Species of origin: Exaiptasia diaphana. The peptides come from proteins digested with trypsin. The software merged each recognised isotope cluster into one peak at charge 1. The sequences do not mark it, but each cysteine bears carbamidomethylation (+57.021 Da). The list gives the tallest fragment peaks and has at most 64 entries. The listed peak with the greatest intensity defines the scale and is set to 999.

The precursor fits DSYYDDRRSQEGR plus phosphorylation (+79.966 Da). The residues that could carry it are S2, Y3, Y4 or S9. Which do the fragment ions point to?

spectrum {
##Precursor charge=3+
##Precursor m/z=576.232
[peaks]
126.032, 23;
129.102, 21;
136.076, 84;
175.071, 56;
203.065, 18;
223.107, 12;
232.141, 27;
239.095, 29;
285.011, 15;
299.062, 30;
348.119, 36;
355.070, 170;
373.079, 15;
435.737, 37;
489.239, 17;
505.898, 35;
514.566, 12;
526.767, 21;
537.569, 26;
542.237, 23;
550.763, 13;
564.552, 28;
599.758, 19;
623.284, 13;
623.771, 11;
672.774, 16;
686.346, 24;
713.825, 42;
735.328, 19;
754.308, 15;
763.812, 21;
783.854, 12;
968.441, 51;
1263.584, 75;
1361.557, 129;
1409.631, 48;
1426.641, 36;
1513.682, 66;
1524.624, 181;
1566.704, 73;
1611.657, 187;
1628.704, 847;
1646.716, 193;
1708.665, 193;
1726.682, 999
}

S9 accounts for y8 2+ at 542.237, y9 2+ at 599.758 and y7 at 968.441, which Y4 cannot do. S9, not Y3, is consistent with y8 2+ at 542.237, y7 at 968.441 and y10 at 1361.557. With the modification on S9 there is a fit to y7 at 968.441, y10 at 1361.557 and y11 at 1524.624; with it on S2 there is not. Modification site S9, peptide DSYYDDRRS[+79.9663]QEGR.

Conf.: secure, 99%
Peak labels:
1726.682,prec
1611.657,y12
1524.624,y11
1361.557,y10
136.076,immonium Y
1263.584,y10-H3PO4
1513.682,y12-H3PO4
175.071,a2
968.441,y7
713.825,y11-H3PO4 2+
435.737,y7-H3PO4 2+
1426.641,y11-H3PO4
348.119,b3-H2O
232.141,y2
542.237,y8 2+
599.758,y9 2+
203.065,b2
489.239,y4
672.774,y10-NH3 2+
754.308,y11-NH3 2+
550.763,y9-H3PO4 2+